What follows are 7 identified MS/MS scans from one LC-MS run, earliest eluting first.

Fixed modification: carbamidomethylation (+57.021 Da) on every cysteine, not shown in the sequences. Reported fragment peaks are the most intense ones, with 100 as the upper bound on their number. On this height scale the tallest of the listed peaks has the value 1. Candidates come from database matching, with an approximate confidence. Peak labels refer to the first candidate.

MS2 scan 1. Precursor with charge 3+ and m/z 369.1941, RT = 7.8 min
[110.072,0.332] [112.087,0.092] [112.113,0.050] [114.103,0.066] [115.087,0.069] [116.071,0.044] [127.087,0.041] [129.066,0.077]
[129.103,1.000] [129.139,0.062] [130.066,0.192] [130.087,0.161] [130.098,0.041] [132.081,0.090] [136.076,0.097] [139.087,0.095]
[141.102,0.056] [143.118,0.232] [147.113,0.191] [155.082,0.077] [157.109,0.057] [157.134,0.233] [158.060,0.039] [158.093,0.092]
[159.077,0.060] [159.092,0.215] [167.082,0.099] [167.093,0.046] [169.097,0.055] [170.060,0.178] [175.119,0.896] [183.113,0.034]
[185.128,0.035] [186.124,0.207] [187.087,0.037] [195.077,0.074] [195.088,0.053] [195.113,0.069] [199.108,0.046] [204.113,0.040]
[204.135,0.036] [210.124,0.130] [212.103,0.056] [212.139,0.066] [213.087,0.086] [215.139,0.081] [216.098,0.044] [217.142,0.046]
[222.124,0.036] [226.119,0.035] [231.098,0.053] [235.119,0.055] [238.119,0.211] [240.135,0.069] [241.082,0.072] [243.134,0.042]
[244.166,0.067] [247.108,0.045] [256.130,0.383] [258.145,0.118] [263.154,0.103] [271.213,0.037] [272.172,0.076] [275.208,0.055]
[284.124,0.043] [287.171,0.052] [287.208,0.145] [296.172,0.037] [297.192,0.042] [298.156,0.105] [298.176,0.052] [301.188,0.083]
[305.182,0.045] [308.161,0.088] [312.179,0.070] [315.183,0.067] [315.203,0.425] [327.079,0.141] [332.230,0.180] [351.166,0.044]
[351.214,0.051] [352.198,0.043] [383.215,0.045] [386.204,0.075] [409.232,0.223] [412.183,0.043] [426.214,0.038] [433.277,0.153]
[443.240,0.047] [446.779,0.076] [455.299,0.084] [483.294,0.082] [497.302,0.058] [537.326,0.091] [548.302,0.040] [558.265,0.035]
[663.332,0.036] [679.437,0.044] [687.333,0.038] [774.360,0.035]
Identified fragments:
147.113  y1 +K
275.208  y2 +K
332.230  y3 +G
433.277  y4 +T
217.142  y4(2+)
548.302  y5 +D
663.332  y6 +D
315.183  b2 +KW
158.093  b2(2+)
443.240  b3 +Q
222.124  b3(2+)
558.265  b4 +D
129.103  y1-H2O
130.087  y1-NH3
315.203  y3-NH3
774.360  y7-NH3
298.156  b2-NH3
426.214  b3-NH3
159.092  immonium W
Peptide call: KWQDDTGKK - very strong
Mods: none | Explained intensity: 28% | Backbone bonds with an ion: 7 of 8 | Organism: Mus musculus

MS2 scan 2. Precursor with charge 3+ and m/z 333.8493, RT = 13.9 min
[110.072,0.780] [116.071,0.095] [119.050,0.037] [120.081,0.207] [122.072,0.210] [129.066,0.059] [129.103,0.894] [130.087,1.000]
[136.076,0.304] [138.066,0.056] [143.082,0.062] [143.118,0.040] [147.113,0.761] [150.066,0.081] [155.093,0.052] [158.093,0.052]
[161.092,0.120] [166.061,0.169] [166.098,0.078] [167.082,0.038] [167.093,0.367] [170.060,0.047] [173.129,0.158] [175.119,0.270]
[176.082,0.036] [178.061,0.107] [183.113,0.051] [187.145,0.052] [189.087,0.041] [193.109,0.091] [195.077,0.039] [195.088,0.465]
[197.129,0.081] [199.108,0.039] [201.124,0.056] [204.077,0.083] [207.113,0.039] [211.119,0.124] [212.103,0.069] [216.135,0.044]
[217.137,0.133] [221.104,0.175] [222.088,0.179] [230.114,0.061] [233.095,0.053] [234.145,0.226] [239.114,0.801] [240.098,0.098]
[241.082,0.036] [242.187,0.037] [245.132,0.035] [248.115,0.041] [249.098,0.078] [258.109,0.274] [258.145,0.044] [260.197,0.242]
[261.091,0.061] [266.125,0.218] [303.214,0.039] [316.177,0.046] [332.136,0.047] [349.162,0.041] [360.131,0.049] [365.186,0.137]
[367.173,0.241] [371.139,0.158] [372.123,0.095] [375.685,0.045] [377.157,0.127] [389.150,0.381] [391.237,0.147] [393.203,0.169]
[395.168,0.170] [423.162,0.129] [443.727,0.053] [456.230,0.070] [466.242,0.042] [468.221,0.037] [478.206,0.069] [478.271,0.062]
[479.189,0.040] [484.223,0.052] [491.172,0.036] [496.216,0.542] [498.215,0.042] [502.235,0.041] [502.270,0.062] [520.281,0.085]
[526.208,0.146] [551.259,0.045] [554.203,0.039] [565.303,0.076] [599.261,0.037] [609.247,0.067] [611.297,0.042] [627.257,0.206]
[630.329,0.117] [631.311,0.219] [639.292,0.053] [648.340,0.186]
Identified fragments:
147.113  y1 +K
260.197  y2 +I
391.237  y3 +M
520.281  y4 +E
648.340  y5 +Q
393.203  y6(2+) +H
443.727  y7(2+) +T
129.103  y1-H2O
130.087  y1-NH3
242.187  y2-H2O
502.270  y4-H2O
630.329  y5-H2O
631.311  y5-NH3
197.129  b2-H2O
187.145  a2
349.162  int. THQ-H2O
367.173  int. THQ
371.139  int. QEM-H2O
377.157  int. HQE-H2O
389.150  int. QEM
395.168  int. HQE
496.216  int. THQE
502.235  int. QEMI
526.208  int. HQEM
110.072  immonium H
Peptide call: ITHQEMIK - very strong
Mods: none | Explained intensity: 46% | Backbone bonds with an ion: 7 of 7 | Organism: Mus musculus

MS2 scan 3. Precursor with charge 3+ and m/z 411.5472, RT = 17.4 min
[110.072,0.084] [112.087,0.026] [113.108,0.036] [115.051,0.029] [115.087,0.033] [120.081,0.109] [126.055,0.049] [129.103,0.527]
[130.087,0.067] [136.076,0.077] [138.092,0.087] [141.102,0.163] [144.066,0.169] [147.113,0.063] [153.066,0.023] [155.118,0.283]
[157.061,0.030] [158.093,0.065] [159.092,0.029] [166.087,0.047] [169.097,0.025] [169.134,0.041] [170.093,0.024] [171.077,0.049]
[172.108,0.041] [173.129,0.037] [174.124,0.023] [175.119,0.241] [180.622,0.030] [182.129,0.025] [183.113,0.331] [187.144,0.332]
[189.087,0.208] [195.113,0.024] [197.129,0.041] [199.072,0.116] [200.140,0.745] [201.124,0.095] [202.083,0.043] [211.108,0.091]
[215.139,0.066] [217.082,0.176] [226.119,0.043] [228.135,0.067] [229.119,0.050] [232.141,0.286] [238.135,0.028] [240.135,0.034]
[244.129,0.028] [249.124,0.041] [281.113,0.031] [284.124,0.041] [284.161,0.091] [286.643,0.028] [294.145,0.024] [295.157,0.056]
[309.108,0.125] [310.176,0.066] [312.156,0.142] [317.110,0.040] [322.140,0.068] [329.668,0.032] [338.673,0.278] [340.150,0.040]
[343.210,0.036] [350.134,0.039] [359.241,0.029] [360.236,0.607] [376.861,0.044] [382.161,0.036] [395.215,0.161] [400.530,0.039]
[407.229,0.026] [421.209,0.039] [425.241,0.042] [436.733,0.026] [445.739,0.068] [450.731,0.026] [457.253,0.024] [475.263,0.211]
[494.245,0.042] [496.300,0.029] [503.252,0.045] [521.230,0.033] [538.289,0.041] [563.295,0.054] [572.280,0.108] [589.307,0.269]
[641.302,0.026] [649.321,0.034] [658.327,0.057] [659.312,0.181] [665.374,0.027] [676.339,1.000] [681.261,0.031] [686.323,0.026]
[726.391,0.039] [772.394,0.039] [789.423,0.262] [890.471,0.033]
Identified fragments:
175.119  y1 +R
232.141  y2 +G
360.236  y3 +K
180.622  y3(2+)
475.263  y4 +D
238.135  y4(2+)
589.307  y5 +N
295.157  y5(2+)
676.339  y6 +S
338.673  y6(2+)
789.423  y7 +L
395.215  y7(2+)
890.471  y8 +T
445.739  y8(2+)
503.252  y9(2+) +D
228.135  b2 +NL
158.093  y1-NH3
343.210  y3-NH3
172.108  y3-NH3(2+)
457.253  y4-H2O
572.280  y5-NH3
286.643  y5-NH3(2+)
658.327  y6-H2O
659.312  y6-NH3
329.668  y6-H2O(2+)
772.394  y7-NH3
436.733  y8-H2O(2+)
494.245  y9-H2O(2+)
211.108  b2-NH3
200.140  a2
173.129  int. LS-CO
183.113  int. LS-H2O
187.144  int. TL-CO
189.087  int. DT-CO
197.129  int. TL-H2O
199.072  int. DT-H2O
201.124  int. LS
202.083  int. SN
215.139  int. TL
217.082  int. DT
229.119  int. LD
244.129  int. DK
317.110  int. SND
112.087  immonium R-NH3
Peptide call: NLDTLSNDKGR - very strong
Mods: none | Explained intensity: 66% | Backbone bonds with an ion: 9 of 10 | Organism: Mus musculus

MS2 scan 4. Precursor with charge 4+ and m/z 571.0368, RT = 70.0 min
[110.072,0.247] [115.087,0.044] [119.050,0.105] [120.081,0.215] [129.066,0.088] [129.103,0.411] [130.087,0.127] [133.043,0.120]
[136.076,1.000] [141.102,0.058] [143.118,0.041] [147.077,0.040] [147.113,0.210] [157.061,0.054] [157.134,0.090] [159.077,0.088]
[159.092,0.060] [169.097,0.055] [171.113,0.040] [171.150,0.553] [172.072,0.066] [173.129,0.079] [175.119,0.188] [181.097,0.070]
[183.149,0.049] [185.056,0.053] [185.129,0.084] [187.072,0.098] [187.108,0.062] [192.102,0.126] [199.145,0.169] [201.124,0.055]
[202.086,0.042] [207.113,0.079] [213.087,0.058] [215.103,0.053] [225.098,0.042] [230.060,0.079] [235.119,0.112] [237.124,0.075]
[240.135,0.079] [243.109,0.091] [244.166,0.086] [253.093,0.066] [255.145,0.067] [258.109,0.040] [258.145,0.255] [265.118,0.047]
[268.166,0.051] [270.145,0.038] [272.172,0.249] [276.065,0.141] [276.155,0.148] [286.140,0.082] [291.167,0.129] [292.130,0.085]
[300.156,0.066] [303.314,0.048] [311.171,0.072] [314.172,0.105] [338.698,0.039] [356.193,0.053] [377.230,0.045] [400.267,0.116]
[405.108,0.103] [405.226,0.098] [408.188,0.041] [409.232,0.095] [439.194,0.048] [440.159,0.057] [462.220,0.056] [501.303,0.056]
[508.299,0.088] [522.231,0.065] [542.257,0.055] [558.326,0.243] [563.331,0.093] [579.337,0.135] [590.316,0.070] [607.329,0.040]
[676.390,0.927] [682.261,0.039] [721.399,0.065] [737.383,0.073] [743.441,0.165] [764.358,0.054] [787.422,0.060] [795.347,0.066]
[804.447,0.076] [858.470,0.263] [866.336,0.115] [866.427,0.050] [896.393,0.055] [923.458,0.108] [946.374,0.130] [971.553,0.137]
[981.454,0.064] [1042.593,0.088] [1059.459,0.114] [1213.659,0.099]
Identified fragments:
175.119  y1 +R
272.172  y2 +P
409.232  y3 +H
508.299  y4 +V
579.337  y5 +A
676.390  y6 +P
338.698  y6(2+)
804.447  y7 +Q
265.118  b2 +YT
946.374  b8
1059.459  b9 +I
255.145  y2-NH3
787.422  y7-NH3
237.124  a2
268.166  int. PAV
314.172  int. AEI
405.226  int. PAVH
522.231  int. PHSAE
110.072  immonium H
133.043  immonium C(cam)
136.076  immonium Y
Peptide call: YTCPHSAEILAAYQPAVHPR - very strong
Mods: only the fixed ones | Explained intensity: 34% | Backbone bonds with an ion: 10 of 19 | Organism: Mus musculus

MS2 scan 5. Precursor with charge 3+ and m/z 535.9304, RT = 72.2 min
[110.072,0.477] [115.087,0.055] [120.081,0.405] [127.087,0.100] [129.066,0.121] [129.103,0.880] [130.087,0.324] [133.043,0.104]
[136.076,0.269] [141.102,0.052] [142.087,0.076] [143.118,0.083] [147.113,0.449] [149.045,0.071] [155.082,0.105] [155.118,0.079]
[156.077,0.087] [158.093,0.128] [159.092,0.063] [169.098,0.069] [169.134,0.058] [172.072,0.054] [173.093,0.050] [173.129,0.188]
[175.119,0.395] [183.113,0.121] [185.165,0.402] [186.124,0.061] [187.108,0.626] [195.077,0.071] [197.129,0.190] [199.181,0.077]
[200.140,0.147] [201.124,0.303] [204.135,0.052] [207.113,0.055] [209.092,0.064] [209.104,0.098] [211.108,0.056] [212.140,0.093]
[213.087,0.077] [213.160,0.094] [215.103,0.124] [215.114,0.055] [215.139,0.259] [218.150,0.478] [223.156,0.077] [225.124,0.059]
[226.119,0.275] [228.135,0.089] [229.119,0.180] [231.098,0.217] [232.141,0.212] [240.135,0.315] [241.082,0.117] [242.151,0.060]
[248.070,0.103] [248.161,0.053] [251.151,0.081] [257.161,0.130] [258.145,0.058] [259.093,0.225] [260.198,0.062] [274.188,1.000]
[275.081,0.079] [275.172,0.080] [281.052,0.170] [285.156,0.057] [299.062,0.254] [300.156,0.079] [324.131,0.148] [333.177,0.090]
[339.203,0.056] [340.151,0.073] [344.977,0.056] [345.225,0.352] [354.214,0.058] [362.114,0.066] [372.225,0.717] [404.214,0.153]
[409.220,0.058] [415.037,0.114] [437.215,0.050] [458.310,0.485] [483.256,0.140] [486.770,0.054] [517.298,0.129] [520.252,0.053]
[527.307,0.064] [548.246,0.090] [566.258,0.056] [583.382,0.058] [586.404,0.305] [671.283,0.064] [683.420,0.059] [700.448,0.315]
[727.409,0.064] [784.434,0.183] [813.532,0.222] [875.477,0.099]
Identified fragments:
147.113  y1 +K
218.150  y2 +A
275.172  y3 +G
372.225  y4 +P
727.409  y7 +NLQ
784.434  y8 +G
215.103  b2 +DV
129.103  y1-H2O
130.087  y1-NH3
200.140  y2-H2O
201.124  y2-NH3
257.161  y3-H2O
258.145  y3-NH3
354.214  y4-H2O
483.256  y5-NH3
187.108  a2
226.119  int. PGA
285.156  int. GNL
339.203  int. LQP
362.114  int. SCN
120.081  immonium F
133.043  immonium C(cam)
Peptide call: DVFSCNVGNLQPGAK - very strong
Mods: only the fixed ones | Explained intensity: 34% | Backbone bonds with an ion: 7 of 14 | Organism: Mus musculus

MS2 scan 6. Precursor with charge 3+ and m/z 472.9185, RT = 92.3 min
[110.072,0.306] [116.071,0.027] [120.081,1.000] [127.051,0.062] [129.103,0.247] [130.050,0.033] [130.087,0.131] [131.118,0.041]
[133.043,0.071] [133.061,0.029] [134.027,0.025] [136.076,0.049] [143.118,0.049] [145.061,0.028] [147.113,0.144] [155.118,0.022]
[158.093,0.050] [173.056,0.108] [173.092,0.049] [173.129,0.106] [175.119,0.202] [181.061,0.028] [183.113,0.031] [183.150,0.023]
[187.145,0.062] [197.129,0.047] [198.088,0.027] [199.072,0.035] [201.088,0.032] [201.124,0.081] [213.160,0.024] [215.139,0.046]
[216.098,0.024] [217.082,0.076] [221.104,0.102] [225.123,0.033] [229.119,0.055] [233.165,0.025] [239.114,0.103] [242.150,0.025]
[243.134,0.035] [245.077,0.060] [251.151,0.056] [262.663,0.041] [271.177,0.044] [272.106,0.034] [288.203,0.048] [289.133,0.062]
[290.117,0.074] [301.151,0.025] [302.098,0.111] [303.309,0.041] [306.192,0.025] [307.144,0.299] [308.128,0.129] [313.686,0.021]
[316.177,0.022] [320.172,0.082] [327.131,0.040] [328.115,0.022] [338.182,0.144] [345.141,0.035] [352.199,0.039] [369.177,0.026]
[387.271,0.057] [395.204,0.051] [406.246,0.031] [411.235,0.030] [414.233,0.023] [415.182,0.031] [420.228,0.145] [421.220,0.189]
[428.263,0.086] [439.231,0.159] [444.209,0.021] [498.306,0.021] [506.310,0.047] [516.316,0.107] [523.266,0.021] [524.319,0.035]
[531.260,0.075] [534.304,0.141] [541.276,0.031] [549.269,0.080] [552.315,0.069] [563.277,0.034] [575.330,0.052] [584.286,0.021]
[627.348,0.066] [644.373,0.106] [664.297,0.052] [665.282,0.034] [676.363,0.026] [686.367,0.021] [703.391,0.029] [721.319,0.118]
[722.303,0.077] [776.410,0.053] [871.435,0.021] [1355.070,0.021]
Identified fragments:
175.119  y1 +R
288.203  y2 +L
387.271  y3 +V
516.316  y4 +E
644.373  y5 +Q
216.098  b2 +QS
345.141  b3 +E
444.209  b4 +V
158.093  y1-NH3
271.177  y2-NH3
498.306  y4-H2O
627.348  y5-NH3
313.686  y5-H2O(2+)
414.233  y7-NH3(2+)
198.088  b2-H2O
199.072  b2-NH3
327.131  b3-H2O
328.115  b3-NH3
Peptide call: QSEVESIQEVLR - strong
Mods: none | Explained intensity: 13% | Backbone bonds with an ion: 8 of 11 | Organism: Mus musculus
Likely also present: SLHTLFGDELCK (3+), giving y1 147.113, b2 201.124, y2 307.144, b3 338.182, y3 420.228, b4 439.231, y4 549.269, b5 552.315, y5 664.297, y6 721.319, b8 871.435

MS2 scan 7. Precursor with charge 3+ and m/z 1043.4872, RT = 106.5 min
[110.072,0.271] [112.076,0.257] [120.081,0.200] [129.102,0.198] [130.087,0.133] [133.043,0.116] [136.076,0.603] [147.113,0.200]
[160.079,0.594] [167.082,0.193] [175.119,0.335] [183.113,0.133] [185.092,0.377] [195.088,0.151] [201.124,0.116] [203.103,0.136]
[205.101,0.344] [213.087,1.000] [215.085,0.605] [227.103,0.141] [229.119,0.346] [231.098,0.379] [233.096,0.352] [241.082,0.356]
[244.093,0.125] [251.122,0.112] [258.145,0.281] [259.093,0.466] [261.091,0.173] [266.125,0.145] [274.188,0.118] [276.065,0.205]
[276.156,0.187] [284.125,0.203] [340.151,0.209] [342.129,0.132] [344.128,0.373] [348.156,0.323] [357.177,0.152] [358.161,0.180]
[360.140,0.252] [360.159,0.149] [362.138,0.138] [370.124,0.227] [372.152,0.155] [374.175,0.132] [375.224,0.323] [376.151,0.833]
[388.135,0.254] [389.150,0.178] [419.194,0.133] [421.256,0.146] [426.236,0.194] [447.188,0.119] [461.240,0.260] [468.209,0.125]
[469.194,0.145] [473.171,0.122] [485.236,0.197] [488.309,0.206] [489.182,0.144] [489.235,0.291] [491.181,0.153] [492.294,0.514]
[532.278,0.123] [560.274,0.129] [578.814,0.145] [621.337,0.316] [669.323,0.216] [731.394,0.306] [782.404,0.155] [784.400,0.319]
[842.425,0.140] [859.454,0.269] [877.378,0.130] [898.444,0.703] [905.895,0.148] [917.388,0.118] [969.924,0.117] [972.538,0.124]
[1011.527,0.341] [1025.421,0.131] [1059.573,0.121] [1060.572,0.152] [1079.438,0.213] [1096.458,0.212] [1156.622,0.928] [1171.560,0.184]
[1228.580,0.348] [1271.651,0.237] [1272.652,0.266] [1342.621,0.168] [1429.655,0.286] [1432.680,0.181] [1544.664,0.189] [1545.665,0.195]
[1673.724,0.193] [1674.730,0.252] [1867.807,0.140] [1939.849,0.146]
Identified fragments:
147.113  y1 +K
276.156  y2 +E
375.224  y3 +V
488.309  y4 +I
731.394  y6 +NE
859.454  y7 +Q
972.538  y8 +I
1059.573  y9 +S
1156.622  y10 +P
578.814  y10(2+)
1271.651  y11 +D
1025.421  b9
1096.458  b10 +A
129.102  y1-H2O
130.087  y1-NH3
258.145  y2-H2O
842.425  y7-NH3
1079.438  b10-NH3
251.122  a2
284.125  int. APD
357.177  int. NEI
372.152  int. QNE
376.151  int. PDY
389.150  int. LCD
426.236  int. PSIQ
447.188  int. APDY
485.236  int. IQNE
489.235  int. PDYI
669.323  int. PSIQNE
120.081  immonium F
133.043  immonium C(cam)
136.076  immonium Y
1060.572  y9+i
1272.652  y11+i
Peptide call: FMNSGQTCVAPDYILCDPSIQNEIVEK - strong
Mods: only the fixed ones | Explained intensity: 34% | Backbone bonds with an ion: 12 of 26 | Organism: Mus musculus

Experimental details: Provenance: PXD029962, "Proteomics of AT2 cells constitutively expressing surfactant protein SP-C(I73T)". The analysed material came from Mus musculus. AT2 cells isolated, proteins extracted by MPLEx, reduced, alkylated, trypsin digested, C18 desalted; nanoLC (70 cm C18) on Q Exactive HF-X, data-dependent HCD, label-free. Sample conditions: strain: C57BL/6J; material: isolated lung alveolar type 2 cells; genotype: Sftpc I73T knock-in with Emc3 deletion in AT2 cells (I73T/CreERT;Emc3 flox/flox). Enzyme: trypsin. The method of fragmentation was HCD.